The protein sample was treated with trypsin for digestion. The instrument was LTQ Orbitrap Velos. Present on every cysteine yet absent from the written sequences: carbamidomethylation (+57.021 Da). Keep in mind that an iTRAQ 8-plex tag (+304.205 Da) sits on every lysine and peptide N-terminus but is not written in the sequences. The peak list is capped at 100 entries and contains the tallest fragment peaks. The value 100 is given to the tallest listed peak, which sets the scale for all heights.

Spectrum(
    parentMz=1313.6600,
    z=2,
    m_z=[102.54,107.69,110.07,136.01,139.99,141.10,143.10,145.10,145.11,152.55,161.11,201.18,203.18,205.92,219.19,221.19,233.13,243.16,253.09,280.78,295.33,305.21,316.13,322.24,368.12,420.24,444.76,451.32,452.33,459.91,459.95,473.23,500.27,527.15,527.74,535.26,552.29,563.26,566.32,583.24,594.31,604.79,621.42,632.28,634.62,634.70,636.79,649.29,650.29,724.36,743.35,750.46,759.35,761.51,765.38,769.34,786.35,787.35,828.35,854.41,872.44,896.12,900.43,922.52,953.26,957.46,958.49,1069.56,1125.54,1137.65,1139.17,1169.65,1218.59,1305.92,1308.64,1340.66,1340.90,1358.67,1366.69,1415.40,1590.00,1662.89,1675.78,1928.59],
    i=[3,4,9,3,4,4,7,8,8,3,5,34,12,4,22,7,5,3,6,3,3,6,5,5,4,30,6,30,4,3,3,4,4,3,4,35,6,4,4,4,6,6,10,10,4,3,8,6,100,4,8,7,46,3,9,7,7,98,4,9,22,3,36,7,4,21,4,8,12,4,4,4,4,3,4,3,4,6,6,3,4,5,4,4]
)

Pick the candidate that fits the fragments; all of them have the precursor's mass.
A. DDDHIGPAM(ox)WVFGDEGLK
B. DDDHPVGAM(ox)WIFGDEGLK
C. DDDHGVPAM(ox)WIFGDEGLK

DDDHIGPAM(ox)WVFGDEGLK (A). The b and y ions that match come to 13 for A, 9 for B and 9 for C.

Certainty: confident, 99%
Ions assigned: imm(H) 110.07, internal DH 253.09, tag ion 305.21, internal PAM(ox) 316.13, b1 420.24, y1 451.32, b2 535.26, y3 621.42, b3-18 632.28, b9(2+) 636.79, b3 650.29, y4 750.46, a4 759.35, b4-18 769.34, b4 787.35, a5 872.44, b5 900.43, y6 922.52, b6 957.46, y7 1069.56, b8 1125.54